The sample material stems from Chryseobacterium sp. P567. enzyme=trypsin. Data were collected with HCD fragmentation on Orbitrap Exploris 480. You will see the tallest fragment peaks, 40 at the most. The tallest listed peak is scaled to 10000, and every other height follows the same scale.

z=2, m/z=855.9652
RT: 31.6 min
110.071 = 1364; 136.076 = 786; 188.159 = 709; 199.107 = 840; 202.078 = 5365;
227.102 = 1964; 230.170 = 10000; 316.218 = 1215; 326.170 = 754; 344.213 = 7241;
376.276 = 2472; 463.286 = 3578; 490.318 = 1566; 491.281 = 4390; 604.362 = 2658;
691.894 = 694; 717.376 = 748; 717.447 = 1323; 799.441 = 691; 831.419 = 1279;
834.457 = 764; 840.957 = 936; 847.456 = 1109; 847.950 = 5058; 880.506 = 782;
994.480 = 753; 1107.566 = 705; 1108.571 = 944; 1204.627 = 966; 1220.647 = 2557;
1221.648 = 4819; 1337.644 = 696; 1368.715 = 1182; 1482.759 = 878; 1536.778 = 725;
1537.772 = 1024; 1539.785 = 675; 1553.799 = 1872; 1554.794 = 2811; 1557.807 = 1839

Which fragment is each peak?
{"y1 +K(+229.16)": 376.28, "y2 +N": 490.32, "y3 +N": 604.36, "y4 +L": 717.45, "y5 +Y": 880.51, "y8 +PEN": 1220.65, "b1 +(+229.16)-N": 344.21, "b2 +F": 491.28, "b4 +PE": 717.38, "b5 +N": 831.42, "b6 +Y": 994.48, "b7 +L": 1107.57, "a1": 316.22, "a2": 463.29, "prec-NH3^2": 847.46, "int. PE-CO": 199.11, "int. PE": 227.10, "immonium Y": 136.08, "cleaved tag": 230.17, "b7 iso1": 1108.57}

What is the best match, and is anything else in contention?
(+229.16)-NFPENYLNNK(+229.16)
Estimated probability: 0.99

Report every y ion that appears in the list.
y1, y2, y3, y4, y5 and y8.

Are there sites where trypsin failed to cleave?
There are none.

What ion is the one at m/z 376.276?
You are looking at y1 at m/z 376.276, which corresponds to the last residue (K), charge 1+.